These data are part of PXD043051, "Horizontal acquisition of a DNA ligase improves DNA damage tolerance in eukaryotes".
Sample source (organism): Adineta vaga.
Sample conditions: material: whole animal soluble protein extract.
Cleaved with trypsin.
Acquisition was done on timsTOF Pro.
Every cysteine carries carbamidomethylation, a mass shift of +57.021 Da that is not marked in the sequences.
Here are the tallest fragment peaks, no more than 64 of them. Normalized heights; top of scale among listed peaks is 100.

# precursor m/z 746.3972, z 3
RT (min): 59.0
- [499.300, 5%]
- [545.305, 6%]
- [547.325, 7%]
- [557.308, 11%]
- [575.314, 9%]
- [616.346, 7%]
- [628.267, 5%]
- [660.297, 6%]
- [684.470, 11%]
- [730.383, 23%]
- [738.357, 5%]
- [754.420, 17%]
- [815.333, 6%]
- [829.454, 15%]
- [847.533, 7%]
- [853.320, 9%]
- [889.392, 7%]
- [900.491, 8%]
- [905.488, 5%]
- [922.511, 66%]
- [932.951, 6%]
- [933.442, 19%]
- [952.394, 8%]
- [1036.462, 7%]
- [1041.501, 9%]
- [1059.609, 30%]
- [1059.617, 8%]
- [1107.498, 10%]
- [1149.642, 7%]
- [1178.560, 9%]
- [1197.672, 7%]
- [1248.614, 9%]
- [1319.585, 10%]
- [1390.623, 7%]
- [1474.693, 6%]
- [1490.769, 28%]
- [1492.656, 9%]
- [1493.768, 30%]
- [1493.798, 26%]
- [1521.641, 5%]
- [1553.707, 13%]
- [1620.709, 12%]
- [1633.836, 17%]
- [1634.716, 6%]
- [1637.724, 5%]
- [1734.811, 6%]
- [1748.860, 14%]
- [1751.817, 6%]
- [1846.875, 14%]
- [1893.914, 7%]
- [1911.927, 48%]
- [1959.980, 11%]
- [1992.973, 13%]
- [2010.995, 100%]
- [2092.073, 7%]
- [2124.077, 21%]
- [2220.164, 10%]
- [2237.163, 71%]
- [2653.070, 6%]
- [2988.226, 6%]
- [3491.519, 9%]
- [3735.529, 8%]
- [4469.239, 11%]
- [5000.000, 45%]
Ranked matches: {"IIVYDHNADHPDYPITILK": "very strong, 99%"}
Molecular formula: C104H157N25O30 | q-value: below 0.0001 | Neutral mass: 2236.170 Da | Residues whose order the peaks leave open: H6-D9, P11-D12, P14-T16, I17-K19
Annotation: 684.470 = y6, 847.533 = y7, 932.951 = b16++, 1041.501 = b9, 1059.609 = y9, 1178.560 = b10, 1553.707 = b13, 1633.836 = y14, 1748.860 = y15, 1846.875 = b16-H2O, 1893.914 = y16-H2O, 1911.927 = y16, 1959.980 = b17-H2O, 1992.973 = y17-H2O, 2010.995 = y17, 2124.077 = y18, 2237.163 = parent